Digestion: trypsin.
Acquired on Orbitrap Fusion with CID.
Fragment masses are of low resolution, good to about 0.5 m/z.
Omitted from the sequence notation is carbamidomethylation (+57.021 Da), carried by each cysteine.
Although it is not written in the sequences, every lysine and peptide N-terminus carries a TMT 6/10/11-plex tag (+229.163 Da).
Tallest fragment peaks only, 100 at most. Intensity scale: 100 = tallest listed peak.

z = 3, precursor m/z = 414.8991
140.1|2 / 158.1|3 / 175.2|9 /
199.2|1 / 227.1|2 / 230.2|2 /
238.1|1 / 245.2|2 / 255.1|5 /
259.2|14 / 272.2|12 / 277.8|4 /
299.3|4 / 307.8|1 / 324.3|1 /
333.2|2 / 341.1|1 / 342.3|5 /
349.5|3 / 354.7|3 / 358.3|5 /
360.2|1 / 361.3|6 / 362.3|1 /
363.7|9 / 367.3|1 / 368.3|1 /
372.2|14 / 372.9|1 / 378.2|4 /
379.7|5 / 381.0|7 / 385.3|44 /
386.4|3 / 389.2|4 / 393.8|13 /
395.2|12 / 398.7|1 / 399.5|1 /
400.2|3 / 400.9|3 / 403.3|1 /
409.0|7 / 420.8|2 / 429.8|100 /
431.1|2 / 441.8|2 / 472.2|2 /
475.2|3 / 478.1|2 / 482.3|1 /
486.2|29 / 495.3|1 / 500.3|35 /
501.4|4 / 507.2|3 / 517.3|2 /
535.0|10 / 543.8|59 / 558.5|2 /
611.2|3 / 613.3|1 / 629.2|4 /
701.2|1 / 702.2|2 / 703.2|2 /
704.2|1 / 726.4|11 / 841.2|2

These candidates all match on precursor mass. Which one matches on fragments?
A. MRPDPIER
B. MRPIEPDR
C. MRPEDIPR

C
The b and y ions that match come to 10 for A, 10 for B and 16 for C.

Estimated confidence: 99%
What each peak is:
  158.1 y1-NH3
  175.2 y1
  255.1 y2-NH3
  259.2 b2(2+)
  272.2 y2
  361.3 b1
  362.3 b1 13C
  372.2 b4(2+)
  385.3 y3
  386.4 y3 13C
  429.8 b5(2+)
  486.2 b6(2+)
  500.3 y4
  501.4 y4 13C
  535.0 b7(2+)
  726.4 y6